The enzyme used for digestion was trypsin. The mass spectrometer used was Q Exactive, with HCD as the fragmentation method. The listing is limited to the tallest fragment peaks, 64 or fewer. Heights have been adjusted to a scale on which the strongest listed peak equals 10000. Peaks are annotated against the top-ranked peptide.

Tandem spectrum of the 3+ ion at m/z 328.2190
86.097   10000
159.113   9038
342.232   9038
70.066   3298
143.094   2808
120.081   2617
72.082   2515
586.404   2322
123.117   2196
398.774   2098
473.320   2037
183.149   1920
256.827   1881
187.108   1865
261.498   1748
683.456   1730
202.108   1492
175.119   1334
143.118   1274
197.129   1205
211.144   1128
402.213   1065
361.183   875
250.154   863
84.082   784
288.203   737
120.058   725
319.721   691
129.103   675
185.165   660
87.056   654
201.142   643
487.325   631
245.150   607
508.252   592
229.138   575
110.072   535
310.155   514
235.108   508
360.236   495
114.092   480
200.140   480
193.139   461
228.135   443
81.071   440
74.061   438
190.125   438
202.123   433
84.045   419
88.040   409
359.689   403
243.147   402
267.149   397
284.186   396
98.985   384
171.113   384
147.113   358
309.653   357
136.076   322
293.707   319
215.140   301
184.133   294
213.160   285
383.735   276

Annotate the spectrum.
70.07 -> imm(P); 72.08 -> imm(V); 86.10 -> imm(L/I); 159.11 -> a2; 175.12 -> y1; 183.15 -> internal LP-CO; 185.17 -> internal VL-CO; 187.11 -> b2; 211.14 -> internal LP; 213.16 -> internal VL; 293.71 -> y4++; 342.23 -> y5++; 360.24 -> y2; 398.77 -> y6++; 473.32 -> y3; 586.40 -> y4; 683.46 -> y5

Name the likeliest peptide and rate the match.
SVLPLLK[Carbamidomethyl]R
ID confidence: very likely, 90%

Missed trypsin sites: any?
None were missed.